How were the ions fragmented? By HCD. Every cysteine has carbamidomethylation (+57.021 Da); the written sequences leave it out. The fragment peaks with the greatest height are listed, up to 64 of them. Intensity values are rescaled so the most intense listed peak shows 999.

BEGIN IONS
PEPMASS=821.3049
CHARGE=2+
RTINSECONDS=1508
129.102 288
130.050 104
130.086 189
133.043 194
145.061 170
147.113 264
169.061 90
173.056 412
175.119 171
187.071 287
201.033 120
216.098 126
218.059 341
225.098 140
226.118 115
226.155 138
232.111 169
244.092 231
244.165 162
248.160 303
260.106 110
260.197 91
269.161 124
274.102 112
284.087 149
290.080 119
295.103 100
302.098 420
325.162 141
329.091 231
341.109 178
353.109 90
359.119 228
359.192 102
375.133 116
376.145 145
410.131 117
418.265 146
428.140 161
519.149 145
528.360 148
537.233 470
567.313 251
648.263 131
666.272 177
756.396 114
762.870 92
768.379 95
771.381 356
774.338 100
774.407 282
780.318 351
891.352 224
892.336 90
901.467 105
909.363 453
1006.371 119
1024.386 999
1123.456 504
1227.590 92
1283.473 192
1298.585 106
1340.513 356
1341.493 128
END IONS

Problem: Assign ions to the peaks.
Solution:
147.113 → y1+
248.160 → y2+
537.233 → y4+
666.272 → y5+
780.318 → y6+
909.363 → y7+
1024.386 → y8+
1123.456 → y9+
1340.513 → y11+
173.056 → b2+
302.098 → b3+
359.119 → b4+
519.149 → b5+
129.102 → y1-H2O+
130.086 → y1-NH3+
359.192 → y3-H2O+
648.263 → y5-H2O+
891.352 → y7-H2O+
892.336 → y7-NH3+
1006.371 → y8-H2O+
284.087 → b3-H2O+
341.109 → b4-H2O+
145.061 → a2+
274.102 → a3+
169.061 → internal-GE-H2O
187.071 → internal-GE
216.098 → internal-EN-CO
218.059 → internal-GC
232.111 → internal-CV-CO
244.092 → internal-EN
260.106 → internal-CV
290.080 → internal-EC
375.133 → internal-CVD
133.043 → imm. C(cam)

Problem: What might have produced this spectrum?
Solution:
  DGEGCVDENECQ[+0.9840]TK, 99%

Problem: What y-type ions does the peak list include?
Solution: y1, y2, y4, y5, y6, y7, y8, y9 and y11.

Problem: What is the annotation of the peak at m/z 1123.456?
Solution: Peak m/z 1123.456 -> y9+: the last 9 residues (VDENECQTK), charge 1+.

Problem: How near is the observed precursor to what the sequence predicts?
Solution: Theoretical m/z = 821.3038, thus error = +1.3 ppm.

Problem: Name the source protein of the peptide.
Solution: Fibrillin-1 (FBN1, P35555), residues 2285 to 2298.